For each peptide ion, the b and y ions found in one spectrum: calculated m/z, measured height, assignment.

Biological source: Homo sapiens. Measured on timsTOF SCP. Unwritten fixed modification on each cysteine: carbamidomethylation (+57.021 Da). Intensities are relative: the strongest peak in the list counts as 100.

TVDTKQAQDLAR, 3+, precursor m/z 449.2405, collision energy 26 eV
359.2401: 89% "y3" | 465.2618: 42% "y8^2" |
474.2671: 71% "y4" | 515.7856: 81% "y9^2" |
573.2991: 64% "y10^2" | 602.3256: 100% "y5" |
673.3516: 36% "b6" | 673.3628: 72% "y6" |
801.4213: 53% "y7" | 929.5163: 12% "y8"

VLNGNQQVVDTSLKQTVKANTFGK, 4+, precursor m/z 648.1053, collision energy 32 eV
213.1598: 43% "b2" | 327.2027: 28% "b3" |
383.2163: 40% "y7^2" | 452.2504: 24% "y4" |
498.2671: 29% "b5" | 547.3036: 30% "y10^2" |
566.2933: 30% "y5" | 611.3511: 100% "y11^2" |
626.3256: 33% "b6" | 637.3304: 33% "y6" |
711.4092: 27% "y13^2" | 754.3842: 23% "b7" |
765.4254: 33% "y7" | 819.4465: 55% "y15^2" |
853.4526: 26% "b8" | 864.4938: 20% "y8" |
868.9807: 33% "y16^2" | 965.5414: 26% "y9"

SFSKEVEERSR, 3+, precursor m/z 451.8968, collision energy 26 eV
235.1077: 25% "b2" | 338.6723: 43% "y5^2" |
388.2065: 31% "y6^2" | 418.2521: 20% "y3" |
452.7278: 74% "y7^2" | 516.7753: 68% "y8^2" |
547.2947: 32% "y4" | 560.2913: 100% "y9^2" |
590.2856: 33% "b10^2" | 633.8255: 40% "y10^2" |
676.3373: 30% "y5" | 678.3457: 15% "b6" |
775.4057: 32% "y6" | 904.4483: 14% "y7"

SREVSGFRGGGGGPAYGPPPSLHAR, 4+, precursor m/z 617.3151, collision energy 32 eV
340.6956: 58% "y6^2" | 389.2219: 100% "y7^2" |
466.2591: 58% "y9^2" | 583.3311: 18% "y5" |
602.7945: 44% "b13^2" | 680.3839: 39% "y6" |
686.8395: 60% "b15^2" | 768.3711: 45% "b16^2" |
777.4366: 53% "y7" | 796.8818: 40% "b17^2" |
845.4083: 57% "b18^2" | 874.4894: 7% "y8" |
931.5108: 37% "y9"

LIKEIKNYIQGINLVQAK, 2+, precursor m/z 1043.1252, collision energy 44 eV
346.2085: 100% "y3" | 445.2769: 70% "y4" |
484.3130: 40% "b4" | 558.3610: 93% "y5" |
597.3970: 34% "b5" | 1002.5983: 18% "b8"

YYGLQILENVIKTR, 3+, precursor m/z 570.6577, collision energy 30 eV
276.1666: 56% "y2" | 327.1339: 76% "b2" |
384.1554: 72% "b3" | 404.2616: 64% "y3" |
486.7955: 90% "y8^2" | 517.3456: 39% "y4" |
543.3375: 39% "y9^2" | 616.4141: 30% "y5" |
663.9088: 40% "y11^2" | 692.4196: 30% "y12^2" |
730.4570: 100% "y6" | 859.4996: 24% "y7" |
972.5837: 59% "y8" | 1085.6677: 42% "y9"

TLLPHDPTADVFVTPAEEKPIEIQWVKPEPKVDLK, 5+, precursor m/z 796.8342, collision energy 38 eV
215.1390: 69% "b2" | 260.1969: 42% "y2" |
463.2713: 74% "y8^2" | 473.7533: 83% "b9^2" |
474.2922: 32% "y4" | 527.3188: 67% "y9^2" |
531.2667: 58% "b10^2" | 562.3348: 22% "b5" |
580.8010: 69% "b11^2" | 602.3872: 47% "y5" |
654.3351: 75% "b12^2" | 669.8926: 92% "y11^2" |
677.3617: 12% "b6" | 699.4399: 100% "y6" |
790.4640: 58% "y13^2" | 925.5353: 80% "y8" |
960.0536: 67% "y16^2" | 1024.1012: 67% "y17^2" |
1053.6302: 57% "y9" | 1061.5262: 68% "b10" |
1160.5946: 69% "b11"

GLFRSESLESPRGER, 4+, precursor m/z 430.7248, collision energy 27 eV
351.1881: 98% "y6^2" | 361.1830: 53% "y3" |
415.7094: 72% "y7^2" | 472.2514: 100% "y8^2" |
515.7675: 58% "y9^2" | 580.2888: 40% "y10^2" |
623.8047: 56% "y11^2" | 830.4115: 65% "y7"